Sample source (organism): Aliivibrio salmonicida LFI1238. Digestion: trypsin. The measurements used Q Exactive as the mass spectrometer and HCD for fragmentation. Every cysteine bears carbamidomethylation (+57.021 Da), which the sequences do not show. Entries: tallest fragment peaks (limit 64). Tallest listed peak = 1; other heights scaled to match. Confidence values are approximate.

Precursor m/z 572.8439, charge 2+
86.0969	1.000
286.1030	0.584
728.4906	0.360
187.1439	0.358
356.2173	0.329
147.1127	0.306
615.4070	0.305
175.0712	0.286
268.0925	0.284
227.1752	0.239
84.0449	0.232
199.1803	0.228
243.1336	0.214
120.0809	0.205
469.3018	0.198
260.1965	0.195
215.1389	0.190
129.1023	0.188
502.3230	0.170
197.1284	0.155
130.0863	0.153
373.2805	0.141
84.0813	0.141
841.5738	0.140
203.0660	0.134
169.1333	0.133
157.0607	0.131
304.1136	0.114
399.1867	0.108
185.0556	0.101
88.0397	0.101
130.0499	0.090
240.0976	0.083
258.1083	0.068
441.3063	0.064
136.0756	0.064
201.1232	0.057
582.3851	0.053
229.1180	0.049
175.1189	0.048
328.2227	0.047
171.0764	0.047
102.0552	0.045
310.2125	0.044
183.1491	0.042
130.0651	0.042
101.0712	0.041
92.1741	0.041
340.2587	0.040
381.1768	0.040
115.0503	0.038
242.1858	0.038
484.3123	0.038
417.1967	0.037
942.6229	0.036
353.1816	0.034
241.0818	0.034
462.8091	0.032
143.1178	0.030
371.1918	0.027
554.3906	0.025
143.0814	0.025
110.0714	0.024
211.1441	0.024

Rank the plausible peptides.
DSTLLIELLK (confidence 99%)

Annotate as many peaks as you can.
84.0449 [imm. E-H2O]; 84.0813 [imm. K-NH3]; 86.0969 [imm. L/I]; 88.0397 [a1]; 102.0552 [imm. E]; 129.1023 [y1-H2O]; 130.0863 [y1-NH3]; 147.1127 [y1]; 175.0712 [a2]; 185.0556 [b2-H2O]; 187.1439 [TL-CO internal]; 197.1284 [TL-H2O internal]; 199.1803 [LL-CO internal]; 203.0660 [b2]; 215.1389 [TL internal]; 227.1752 [LL internal]; 242.1858 [y2-H2O]; 243.1336 [IE internal]; 260.1965 [y2]; 286.1030 [b3-H2O]; 304.1136 [b3]; 310.2125 [TLL-H2O internal]; 328.2227 [TLL internal]; 340.2587 [LLI internal]; 356.2173 [LIE internal]; 373.2805 [y3]; 399.1867 [b4-H2O]; 417.1967 [b4]; 441.3063 [TLLI internal]; 462.8091 [y8-H2O++]; 469.3018 [LLIE internal]; 484.3123 [y4-H2O]; 502.3230 [y4]; 615.4070 [y5]; 728.4906 [y6]; 841.5738 [y7]; 942.6229 [y8]

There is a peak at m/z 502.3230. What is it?
The annotation at m/z 502.3230 is y4, which stands for the last 4 residues (ELLK), charge 1+.

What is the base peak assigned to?
m/z 86.0969 corresponds to imm. L/I, i.e. the immonium ion of leucine or isoleucine.

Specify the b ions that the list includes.
b2, b3 and b4.